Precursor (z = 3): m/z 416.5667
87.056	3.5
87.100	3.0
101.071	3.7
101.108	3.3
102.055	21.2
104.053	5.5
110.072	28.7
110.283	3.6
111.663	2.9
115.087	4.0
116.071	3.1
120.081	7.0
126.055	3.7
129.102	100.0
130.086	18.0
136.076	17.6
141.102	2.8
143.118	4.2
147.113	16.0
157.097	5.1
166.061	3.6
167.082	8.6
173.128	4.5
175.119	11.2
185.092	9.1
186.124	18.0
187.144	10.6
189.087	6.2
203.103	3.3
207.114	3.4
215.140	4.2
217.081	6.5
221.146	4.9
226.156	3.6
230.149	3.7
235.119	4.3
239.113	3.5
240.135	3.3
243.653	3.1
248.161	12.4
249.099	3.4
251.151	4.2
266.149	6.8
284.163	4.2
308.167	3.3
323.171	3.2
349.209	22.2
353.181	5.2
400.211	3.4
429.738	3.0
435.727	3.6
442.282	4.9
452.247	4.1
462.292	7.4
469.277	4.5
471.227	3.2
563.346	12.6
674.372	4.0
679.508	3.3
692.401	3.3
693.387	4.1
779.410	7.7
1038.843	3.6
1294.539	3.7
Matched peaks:
147.113 → y1+ +K
248.161 → y2+ +T
349.209 → y3+ +T
462.292 → y4+ +I
563.346 → y5+ +T
779.410 → y7+ +SE
186.124 → b2+ +GK
469.277 → b5+ +PSV
129.102 → y1-H2O+
130.086 → y1-NH3+
230.149 → y2-H2O+
116.071 → y2-NH3++
674.372 → y6-H2O+
266.149 → b3-NH3+
353.181 → b4-NH3+
452.247 → b5-NH3+
284.163 → internal-PSV
101.108 → imm. K
102.055 → imm. E
First choice: GKPSVSETITTK
Conf.: very high, 99%
PTMs: none
Chemical formula: C53H94N14O20
Theoretical neutral mass: 1246.6769 Da
Precursor error: +1.1 ppm

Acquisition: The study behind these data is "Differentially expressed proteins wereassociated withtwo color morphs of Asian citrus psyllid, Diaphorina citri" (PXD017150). The origin of the sample is Diaphorina citri. The protease used was trypsin. The spectra were recorded on Q Exactive.